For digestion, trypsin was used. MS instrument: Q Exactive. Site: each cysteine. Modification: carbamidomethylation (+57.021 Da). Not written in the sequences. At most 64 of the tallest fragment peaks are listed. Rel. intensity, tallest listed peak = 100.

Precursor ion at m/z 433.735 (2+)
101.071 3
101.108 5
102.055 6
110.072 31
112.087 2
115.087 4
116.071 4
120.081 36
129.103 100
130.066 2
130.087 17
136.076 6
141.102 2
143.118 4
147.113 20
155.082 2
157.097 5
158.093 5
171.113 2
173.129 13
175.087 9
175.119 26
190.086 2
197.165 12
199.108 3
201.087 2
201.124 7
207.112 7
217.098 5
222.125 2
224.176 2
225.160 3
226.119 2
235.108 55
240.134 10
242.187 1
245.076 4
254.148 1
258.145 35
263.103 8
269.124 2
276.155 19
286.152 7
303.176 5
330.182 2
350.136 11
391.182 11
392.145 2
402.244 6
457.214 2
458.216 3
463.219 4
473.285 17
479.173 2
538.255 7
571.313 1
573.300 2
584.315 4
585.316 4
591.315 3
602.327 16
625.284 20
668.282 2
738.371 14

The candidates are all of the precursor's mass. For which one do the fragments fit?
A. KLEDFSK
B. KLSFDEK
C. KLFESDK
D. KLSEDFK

Answer B: KLSFDEK.

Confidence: firm, 99%
Assigned peaks: a1 at 101.108, E immonium at 102.055, F immonium at 120.081, y1-H2O at 129.103, y1-NH3 at 130.087, y1 at 147.113, b2-H2O at 224.176, b2-NH3 at 225.160, b2 at 242.187, y2-H2O at 258.145, y2 at 276.155, internal SFD at 350.136, y3 at 391.182, internal FDE at 392.145, internal LSFD at 463.219, y4 at 538.255, b5-H2O at 573.300, b5 at 591.315, y5 at 625.284, y6 at 738.371